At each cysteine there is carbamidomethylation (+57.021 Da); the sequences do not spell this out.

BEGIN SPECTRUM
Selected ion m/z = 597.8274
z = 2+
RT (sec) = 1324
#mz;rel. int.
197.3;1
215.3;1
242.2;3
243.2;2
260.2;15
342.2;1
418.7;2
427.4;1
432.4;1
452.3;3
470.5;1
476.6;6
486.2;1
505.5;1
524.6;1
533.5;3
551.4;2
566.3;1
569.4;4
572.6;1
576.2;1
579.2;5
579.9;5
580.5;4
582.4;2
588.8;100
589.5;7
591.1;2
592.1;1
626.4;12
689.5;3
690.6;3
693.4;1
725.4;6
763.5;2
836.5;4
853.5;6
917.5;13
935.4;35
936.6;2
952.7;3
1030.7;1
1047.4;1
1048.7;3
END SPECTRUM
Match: ELVQVGHGDLK
Estimated confidence: 99%
Formula: C52H87N15O17
Theoretical neutral mass: 1193.6404 Da
Explained intensity: 74%
Backbone bonds with an ion: 5 of 10
Observed mass: 1193.640 Da
Fragment assignments:
- 260.2: y2
- 725.4: y7
- 853.5: y8
- 533.5: y10^2
- 763.5: b7
- 935.4: b9
- 242.2: y2-H2O
- 836.5: y8-NH3
- 452.3: b4-H2O
- 917.5: b9-H2O
- 626.4: y6 or b6
- 588.8: parent-H2O^2
- 936.6: b9+i

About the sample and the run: Experimental condition: organism: Glycine max. Enzyme used for proteolysis: trypsin. Note that the instrument was LTQ Orbitrap. Low-resolution MS/MS; allow 0.5 m/z on fragment masses.